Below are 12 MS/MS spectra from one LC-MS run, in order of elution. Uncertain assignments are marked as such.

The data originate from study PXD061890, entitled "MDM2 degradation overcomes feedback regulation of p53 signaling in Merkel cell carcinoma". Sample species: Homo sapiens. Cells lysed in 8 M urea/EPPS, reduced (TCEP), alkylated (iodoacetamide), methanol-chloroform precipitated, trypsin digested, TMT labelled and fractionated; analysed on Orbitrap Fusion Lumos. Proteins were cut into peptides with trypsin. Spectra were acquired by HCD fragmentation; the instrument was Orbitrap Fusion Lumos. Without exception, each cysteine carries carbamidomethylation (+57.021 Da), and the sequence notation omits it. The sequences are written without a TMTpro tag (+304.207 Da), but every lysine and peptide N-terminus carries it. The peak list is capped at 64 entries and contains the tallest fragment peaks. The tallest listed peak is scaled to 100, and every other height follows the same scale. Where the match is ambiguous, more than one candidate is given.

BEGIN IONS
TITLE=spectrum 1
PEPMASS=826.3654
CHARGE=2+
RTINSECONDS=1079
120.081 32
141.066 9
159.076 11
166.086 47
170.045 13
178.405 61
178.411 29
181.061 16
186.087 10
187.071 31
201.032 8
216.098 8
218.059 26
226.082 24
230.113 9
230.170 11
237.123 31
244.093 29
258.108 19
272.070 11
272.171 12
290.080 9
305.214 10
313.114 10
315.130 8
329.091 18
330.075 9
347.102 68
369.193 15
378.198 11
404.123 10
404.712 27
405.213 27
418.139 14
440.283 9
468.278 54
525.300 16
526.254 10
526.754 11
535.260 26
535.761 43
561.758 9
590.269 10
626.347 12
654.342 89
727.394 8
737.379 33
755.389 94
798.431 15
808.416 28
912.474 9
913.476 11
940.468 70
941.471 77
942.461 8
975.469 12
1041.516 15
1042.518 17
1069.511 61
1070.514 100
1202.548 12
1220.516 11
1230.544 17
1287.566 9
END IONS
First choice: unassigned

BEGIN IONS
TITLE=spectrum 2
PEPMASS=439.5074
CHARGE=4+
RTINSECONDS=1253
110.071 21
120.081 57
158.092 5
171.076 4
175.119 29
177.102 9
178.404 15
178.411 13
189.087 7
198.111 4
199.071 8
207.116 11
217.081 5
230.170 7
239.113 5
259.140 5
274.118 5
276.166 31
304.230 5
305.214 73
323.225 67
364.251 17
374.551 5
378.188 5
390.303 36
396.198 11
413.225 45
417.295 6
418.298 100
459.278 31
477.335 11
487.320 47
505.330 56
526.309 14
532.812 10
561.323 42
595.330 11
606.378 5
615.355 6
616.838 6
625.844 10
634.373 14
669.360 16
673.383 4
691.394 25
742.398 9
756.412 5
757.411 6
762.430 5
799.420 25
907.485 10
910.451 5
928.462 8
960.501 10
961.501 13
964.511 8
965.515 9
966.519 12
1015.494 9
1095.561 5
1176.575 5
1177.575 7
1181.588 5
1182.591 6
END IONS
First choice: no confident match

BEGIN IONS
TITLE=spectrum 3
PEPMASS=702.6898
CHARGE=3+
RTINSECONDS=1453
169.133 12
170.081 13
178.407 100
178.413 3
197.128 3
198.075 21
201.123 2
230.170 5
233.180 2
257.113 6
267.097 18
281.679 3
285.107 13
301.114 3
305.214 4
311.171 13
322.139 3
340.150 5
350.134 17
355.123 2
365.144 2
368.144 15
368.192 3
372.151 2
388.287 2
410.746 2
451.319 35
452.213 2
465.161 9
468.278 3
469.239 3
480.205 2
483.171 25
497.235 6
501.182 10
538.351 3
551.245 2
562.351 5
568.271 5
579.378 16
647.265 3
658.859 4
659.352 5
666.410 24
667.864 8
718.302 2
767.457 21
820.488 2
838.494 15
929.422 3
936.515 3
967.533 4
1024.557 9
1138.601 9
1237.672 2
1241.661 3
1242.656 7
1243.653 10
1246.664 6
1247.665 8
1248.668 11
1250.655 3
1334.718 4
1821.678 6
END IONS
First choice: unidentified

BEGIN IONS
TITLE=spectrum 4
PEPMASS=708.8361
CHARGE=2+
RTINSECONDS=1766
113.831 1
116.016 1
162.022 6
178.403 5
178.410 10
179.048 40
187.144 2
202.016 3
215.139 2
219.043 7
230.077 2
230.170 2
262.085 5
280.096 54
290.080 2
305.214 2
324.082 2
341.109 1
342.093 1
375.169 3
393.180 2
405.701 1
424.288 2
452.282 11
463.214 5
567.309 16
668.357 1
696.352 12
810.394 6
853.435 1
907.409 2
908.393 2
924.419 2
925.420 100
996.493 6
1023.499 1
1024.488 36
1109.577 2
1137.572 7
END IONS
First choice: unknown

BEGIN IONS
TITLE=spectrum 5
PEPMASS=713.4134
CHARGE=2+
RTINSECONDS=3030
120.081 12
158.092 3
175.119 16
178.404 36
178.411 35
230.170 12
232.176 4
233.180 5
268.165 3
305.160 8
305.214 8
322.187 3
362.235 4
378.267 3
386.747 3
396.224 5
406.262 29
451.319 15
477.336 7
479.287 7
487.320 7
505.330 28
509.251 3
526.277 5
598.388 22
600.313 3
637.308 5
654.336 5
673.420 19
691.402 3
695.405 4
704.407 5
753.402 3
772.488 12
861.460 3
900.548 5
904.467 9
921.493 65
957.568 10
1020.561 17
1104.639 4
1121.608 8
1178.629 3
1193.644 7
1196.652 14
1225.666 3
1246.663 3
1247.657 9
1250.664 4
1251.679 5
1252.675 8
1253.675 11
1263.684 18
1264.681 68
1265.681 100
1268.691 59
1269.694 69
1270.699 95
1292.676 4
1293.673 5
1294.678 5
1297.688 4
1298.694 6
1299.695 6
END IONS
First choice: unidentified

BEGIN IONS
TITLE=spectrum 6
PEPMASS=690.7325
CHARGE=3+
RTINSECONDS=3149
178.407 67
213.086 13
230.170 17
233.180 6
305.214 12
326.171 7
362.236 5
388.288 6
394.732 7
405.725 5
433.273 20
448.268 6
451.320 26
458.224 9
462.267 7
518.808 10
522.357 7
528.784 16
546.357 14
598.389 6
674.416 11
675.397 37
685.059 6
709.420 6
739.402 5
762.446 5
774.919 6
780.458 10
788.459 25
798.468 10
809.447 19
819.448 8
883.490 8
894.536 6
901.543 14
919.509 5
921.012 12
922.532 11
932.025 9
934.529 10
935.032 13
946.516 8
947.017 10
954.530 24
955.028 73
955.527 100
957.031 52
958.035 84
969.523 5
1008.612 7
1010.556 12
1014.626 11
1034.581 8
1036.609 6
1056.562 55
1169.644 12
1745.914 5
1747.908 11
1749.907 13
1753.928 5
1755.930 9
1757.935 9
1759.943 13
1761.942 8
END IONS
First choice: no reliable match

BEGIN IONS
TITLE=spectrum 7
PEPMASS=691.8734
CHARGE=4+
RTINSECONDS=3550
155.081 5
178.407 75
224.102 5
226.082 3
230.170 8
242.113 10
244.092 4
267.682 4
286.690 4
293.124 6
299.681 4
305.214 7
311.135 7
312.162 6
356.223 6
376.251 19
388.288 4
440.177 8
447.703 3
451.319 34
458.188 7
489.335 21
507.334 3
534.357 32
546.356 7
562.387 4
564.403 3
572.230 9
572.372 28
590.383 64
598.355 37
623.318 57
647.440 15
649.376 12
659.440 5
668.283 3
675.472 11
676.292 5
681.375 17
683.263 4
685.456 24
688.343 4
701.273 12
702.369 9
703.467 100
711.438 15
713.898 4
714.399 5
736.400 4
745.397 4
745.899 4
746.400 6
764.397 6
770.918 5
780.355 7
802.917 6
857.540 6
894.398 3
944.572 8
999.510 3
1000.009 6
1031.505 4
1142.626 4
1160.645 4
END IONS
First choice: ALTLPGSSENEYIM[+15.9949]KAIM[+15.9949]R
ID confidence: fairly high, 90%
Other possibilities: -
Mods: oxidation on M14 and oxidation on M18; Mass error: -5.5 ppm; Backbone bonds with an ion: 8 of 18
Fragment annotation:
224.102,int. PGS-H2O
242.113,int. PGS
305.214,cleaved tag
376.251,b1
458.188,int. PGSSE
489.335,b2
562.387,a3
572.230,int. PGSSEN
572.372,b3-H2O
590.383,b3
675.472,a4
685.456,b4-H2O
703.467,b4
745.899,y9²⁺
746.400,y9²⁺ M+1
857.540,b6
944.572,b7
1142.626,b9-H2O
1160.645,b9

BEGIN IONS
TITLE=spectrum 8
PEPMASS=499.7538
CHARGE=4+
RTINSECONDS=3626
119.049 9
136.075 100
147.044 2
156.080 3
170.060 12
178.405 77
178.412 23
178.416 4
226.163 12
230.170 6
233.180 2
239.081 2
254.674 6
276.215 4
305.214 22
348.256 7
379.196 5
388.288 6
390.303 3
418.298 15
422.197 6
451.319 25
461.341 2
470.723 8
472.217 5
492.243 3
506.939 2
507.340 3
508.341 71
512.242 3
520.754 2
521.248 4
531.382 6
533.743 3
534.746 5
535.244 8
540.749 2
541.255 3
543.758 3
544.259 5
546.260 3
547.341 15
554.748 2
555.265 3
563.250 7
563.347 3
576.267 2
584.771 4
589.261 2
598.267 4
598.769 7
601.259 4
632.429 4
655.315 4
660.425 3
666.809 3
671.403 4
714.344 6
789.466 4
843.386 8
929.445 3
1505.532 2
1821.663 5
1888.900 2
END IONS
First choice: unknown

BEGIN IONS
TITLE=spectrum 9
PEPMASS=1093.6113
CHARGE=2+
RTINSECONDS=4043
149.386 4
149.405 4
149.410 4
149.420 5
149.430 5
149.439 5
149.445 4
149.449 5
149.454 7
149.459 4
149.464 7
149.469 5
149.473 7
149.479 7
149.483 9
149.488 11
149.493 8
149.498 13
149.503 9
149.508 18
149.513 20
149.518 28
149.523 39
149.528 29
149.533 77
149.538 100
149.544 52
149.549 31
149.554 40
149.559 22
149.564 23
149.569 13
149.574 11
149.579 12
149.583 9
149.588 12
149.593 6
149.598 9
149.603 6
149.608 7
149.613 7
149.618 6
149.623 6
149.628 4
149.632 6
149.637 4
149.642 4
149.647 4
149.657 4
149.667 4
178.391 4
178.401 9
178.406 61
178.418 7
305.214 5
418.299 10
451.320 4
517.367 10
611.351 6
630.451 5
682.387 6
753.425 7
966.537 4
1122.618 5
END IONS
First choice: no reliable match

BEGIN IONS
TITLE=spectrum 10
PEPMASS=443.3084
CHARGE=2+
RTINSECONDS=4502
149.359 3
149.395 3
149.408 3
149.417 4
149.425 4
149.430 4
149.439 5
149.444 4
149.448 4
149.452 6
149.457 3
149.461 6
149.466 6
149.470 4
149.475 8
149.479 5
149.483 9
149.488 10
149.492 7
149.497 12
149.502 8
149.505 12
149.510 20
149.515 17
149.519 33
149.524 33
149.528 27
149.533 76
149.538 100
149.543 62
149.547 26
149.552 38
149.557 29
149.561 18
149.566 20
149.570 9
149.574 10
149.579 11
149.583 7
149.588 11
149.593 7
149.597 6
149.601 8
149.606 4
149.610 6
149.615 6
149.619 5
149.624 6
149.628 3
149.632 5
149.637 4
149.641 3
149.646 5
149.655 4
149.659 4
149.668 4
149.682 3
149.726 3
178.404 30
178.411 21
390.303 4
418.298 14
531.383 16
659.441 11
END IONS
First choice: unassigned

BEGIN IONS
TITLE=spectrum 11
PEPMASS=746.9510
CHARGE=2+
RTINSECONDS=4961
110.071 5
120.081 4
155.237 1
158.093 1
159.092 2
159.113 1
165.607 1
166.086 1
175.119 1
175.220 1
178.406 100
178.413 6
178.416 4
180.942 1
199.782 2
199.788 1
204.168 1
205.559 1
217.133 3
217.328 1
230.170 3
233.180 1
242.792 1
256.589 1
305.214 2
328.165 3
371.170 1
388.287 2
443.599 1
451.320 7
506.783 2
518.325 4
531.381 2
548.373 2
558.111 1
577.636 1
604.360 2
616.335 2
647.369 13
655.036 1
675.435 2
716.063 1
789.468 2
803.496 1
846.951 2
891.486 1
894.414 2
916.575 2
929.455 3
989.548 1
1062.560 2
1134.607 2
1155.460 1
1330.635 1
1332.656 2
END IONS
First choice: no confident match

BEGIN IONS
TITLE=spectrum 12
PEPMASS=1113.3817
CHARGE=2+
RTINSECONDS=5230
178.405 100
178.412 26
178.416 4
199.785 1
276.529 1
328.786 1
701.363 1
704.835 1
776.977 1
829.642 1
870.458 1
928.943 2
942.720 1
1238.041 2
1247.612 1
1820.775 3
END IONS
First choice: unknown